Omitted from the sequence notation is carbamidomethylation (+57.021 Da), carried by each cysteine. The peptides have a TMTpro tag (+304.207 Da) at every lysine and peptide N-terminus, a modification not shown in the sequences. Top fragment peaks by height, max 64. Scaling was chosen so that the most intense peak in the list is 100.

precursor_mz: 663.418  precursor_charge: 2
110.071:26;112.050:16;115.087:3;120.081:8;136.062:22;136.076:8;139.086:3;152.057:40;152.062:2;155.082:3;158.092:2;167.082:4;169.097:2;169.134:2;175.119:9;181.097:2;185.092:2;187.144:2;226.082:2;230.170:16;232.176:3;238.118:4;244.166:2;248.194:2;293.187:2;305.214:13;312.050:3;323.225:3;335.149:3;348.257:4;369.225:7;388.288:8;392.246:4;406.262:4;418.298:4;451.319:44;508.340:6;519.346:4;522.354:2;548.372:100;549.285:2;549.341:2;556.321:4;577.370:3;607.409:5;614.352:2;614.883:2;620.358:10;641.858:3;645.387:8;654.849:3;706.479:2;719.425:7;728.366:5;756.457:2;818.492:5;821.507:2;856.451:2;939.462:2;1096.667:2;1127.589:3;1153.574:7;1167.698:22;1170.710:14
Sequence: SLDVVGK
Probability correct: 99%
PTMs: only the fixed ones
Elemental formula: C47[13C]14H106N10[15N]4O17
Bond coverage: 6 of 6
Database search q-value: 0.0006
Identified fragments: 305.214 = tag ion, 392.246 = b1, 451.319 = y1, 508.340 = y2, 607.409 = y3, 620.358 = b3, 706.479 = y4, 719.425 = b4, 818.492 = b5, 821.507 = y5

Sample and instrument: The material is from Rattus norvegicus. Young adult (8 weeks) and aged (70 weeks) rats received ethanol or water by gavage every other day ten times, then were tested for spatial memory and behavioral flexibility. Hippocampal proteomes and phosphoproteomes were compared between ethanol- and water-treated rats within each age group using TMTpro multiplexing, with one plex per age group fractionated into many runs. Recorded for this sample: material: hippocampus; time: young adult (8 weeks old at start); extract: phosphopeptide enrichment; tmt mix: ethanol gavage and water gavage rats; fraction: 10. The proteins were cleaved with trypsin. Which instrument? Q Exactive HF.